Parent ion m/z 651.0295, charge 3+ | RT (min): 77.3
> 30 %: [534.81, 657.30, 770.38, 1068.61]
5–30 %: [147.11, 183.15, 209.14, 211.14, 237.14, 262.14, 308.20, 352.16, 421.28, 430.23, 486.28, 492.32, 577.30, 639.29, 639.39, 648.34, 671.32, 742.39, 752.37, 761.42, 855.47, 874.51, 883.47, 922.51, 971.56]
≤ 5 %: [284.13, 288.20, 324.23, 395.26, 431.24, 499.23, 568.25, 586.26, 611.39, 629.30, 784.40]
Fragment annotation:
  147.11 y1
  183.15 internal-IP-CO
  209.14 a2
  211.14 internal-IP
  237.14 b2
  262.14 y2
  284.13 internal-PAD
  308.20 internal-IPP
  324.23 internal-LIP
  352.16 b3
  395.26 internal-ALIP
  421.28 internal-LIPP
  430.23 y4
  431.24 y4 M+1
  486.28 y9²⁺
  492.32 internal-PPLLA
  499.23 b4
  534.81 y10²⁺
  568.25 b5-H2O
  577.30 y5
  586.26 b5
  629.30 a6
  639.29 b6-H2O
  639.39 internal-PPLLAF
  648.34 y6
  657.30 b6
  742.39 a7
  752.37 b7-H2O
  761.42 y7
  770.38 b7
  855.47 a8
  874.51 y8
  883.47 b8
  971.56 y9
  1068.61 y10
Best hit: HVDFSALIPPLLAFPADK
Posterior probability: 99%
Close rivals: none found
Modified residues: none
Formula: C94H143N21O24
Precursor mass error: +2.7 ppm
Share of listed intensity explained: 95%
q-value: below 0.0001
Protein match: Uncharacterized protein (GPY51_18350, A0A6L9JN01)
Precursor neutral mass: 1950.067 Da
Stretches of unproven order: H1-V2, P15-A16

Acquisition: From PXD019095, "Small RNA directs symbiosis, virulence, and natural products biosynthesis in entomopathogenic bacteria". Source organism: Photorhabdus laumondii. Cell pellets lysed in deoxycholate buffer, reduced with TCEP, alkylated with chloroacetamide, trypsin digested, desalted on C18 spin columns; nanoLC C18 30 min gradient on Q Exactive Plus, label-free quantification. Proteins were proteolysed with trypsin.